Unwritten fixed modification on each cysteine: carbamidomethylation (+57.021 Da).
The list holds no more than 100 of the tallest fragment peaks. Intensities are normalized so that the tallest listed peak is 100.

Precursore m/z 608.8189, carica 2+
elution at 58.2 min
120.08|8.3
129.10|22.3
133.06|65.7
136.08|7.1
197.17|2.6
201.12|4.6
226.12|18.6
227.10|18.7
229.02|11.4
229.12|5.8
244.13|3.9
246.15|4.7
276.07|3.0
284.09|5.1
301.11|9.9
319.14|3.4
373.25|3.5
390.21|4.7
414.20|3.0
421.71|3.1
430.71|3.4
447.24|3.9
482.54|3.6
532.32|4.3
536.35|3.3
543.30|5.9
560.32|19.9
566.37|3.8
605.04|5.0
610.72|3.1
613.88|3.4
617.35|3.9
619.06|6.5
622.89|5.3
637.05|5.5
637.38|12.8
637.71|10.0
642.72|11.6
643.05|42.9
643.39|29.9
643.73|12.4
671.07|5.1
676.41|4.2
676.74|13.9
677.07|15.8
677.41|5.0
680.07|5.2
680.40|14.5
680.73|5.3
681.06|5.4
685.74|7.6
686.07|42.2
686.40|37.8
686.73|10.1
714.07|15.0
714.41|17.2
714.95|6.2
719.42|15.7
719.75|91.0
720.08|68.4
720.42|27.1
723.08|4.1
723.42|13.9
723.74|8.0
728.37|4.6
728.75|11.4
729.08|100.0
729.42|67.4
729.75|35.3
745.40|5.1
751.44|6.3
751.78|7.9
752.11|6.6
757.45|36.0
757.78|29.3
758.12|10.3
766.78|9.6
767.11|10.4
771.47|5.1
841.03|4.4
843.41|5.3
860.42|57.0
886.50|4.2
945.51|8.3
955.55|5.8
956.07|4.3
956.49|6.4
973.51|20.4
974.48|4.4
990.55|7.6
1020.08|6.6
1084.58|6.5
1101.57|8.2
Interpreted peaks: 244.13: y2 +QP | 974.48: y9 | 390.21: b3 +KNF | 447.24: b4 +G | 560.32: b5 +I | 617.35: b6 +G | 745.40: b7 +Q | 860.42: b8 +D | 430.71: b8^2+ | 973.51: b9 +I | 1101.57: b10 +Q | 227.10: y2-NH3 | 226.12: b2-NH3 | 543.30: b5-NH3 | 728.37: b7-NH3 | 843.41: b8-NH3 | 421.71: b8-H2O^2+ | 956.49: b9-NH3 | 532.32: a5 | 945.51: a9 | 120.08: Imm-F
Ranking:
  KNFGIGQDIQP [very strong]
PTMs: none
Elemental formula: C54H85N15O17
Calculated monoisotopic mass: 1215.6248 Da
Mass error: -1.3 ppm
Share of listed intensity explained: 16%
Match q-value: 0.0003
Protein match: Large ribosomal subunit protein eL8 (RPL7A, P62424)
Neutral mass: 1215.623 Da

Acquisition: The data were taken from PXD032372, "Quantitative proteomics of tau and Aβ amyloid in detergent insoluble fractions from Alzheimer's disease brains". The sample under study is from Homo sapiens. Sample conditions: material: frontal cortex; clinical group: Alzheimer's disease. Protein digestion was performed with Lys-N. Recorded with HCD fragmentation (instrument: Orbitrap Eclipse).